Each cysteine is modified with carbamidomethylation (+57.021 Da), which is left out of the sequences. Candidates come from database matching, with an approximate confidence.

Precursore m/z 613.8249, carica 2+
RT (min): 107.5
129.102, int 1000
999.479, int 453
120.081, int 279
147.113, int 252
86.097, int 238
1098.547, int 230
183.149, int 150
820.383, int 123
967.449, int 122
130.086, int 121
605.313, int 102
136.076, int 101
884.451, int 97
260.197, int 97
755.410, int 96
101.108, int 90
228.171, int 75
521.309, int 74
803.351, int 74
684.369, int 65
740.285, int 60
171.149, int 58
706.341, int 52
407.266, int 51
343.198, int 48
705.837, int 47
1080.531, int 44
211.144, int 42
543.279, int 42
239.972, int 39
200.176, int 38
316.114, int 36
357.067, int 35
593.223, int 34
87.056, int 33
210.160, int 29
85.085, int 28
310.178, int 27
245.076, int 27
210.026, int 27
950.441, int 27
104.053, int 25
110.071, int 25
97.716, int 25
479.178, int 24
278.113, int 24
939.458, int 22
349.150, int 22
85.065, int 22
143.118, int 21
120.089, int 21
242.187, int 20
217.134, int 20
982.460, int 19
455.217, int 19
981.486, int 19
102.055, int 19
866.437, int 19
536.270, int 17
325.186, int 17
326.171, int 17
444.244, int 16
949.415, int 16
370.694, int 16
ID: KVDEAYNFLK
Confidence in the match: near certain
Molecular formula: C57H87N13O17
Theoretical neutral mass: 1225.6343 Da
Share of listed intensity explained: 85%
Protein's organism: Staphylococcus aureus
Annotation:
129.102, int 1000 = y1-H2O
999.479, int 453 = y8
120.081, int 279 = imm F
147.113, int 252 = y1
86.097, int 238 = imm L/I
1098.547, int 230 = y9
183.149, int 150 = ?
820.383, int 123 = b7
967.449, int 122 = b8
130.086, int 121 = y1-NH3
605.313, int 102 = precursor-NH3^2
136.076, int 101 = imm Y
884.451, int 97 = y7
260.197, int 97 = y2
755.410, int 96 = y6
101.108, int 90 = a1
228.171, int 75 = b2
521.309, int 74 = y4
803.351, int 74 = b7-NH3
684.369, int 65 = y5
740.285, int 60 = ?
171.149, int 58 = ?
706.341, int 52 = b6
407.266, int 51 = y3
343.198, int 48 = b3
705.837, int 47 = ?
1080.531, int 44 = b9
211.144, int 42 = b2-NH3
543.279, int 42 = b5
239.972, int 39 = ?
200.176, int 38 = a2
316.114, int 36 = int DEA
357.067, int 35 = ?
593.223, int 34 = ?
87.056, int 33 = imm N
210.160, int 29 = b2-H2O
85.085, int 28 = ?
310.178, int 27 = ?
245.076, int 27 = int DE
210.026, int 27 = ?
950.441, int 27 = ?
104.053, int 25 = ?
110.071, int 25 = ?
97.716, int 25 = ?
479.178, int 24 = int DEAY
278.113, int 24 = int YN
939.458, int 22 = a8
349.150, int 22 = int AYN
85.065, int 22 = ?
143.118, int 21 = ?
120.089, int 21 = ?
242.187, int 20 = y2-H2O
217.134, int 20 = ?
982.460, int 19 = y8-NH3
455.217, int 19 = b4-NH3
981.486, int 19 = ?
102.055, int 19 = imm E
866.437, int 19 = y7-H2O
536.270, int 17 = ?
325.186, int 17 = b3-H2O
326.171, int 17 = b3-NH3
444.244, int 16 = ?
949.415, int 16 = ?
370.694, int 16 = ?

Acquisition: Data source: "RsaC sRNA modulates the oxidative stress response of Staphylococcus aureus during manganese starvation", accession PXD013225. In terms of species, the sample is from Staphylococcus aureus. Recorded for this sample: material: cytoplasmic proteins; method: label-free nanoLC-MS/MS. The proteins were cleaved with trypsin.